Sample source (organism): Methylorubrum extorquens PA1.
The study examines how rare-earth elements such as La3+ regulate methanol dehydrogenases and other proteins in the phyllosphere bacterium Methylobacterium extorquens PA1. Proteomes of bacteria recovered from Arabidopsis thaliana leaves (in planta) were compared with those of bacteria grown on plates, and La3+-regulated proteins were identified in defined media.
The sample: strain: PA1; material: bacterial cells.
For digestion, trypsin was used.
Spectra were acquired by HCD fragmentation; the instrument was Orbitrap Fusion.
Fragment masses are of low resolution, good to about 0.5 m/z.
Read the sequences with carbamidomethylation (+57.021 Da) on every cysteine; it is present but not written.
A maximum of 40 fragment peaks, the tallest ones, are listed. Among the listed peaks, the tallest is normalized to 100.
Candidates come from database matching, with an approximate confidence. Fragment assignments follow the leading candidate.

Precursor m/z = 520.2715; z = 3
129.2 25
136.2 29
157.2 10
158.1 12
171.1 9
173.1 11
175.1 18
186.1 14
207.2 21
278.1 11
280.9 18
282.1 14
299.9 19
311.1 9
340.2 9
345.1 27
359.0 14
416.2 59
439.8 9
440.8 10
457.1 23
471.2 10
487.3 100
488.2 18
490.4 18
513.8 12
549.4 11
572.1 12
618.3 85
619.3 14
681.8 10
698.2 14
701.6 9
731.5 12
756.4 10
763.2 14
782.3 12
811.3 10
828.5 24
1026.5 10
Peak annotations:
175.1,y_1
345.1,y_3
173.1,y_3(2+)
416.2,y_4
487.3,y_5
618.3,y_6
731.5,y_7
186.1,b_2
207.2,b_4(2+)
471.2,b_9(2+)
158.1,a_2 or y_1-NH3
488.2,y_5 13C
619.3,y_6 13C
Proposed peptide: GQKVDGDQLMAAVAR (0.99)
Chemical formula: C64H111N21O22S | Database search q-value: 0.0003 | Precursor neutral mass: 1557.793 Da | Residues the ladder does not order: G1-Q2, K3-V4, D5-Q8, V13-A14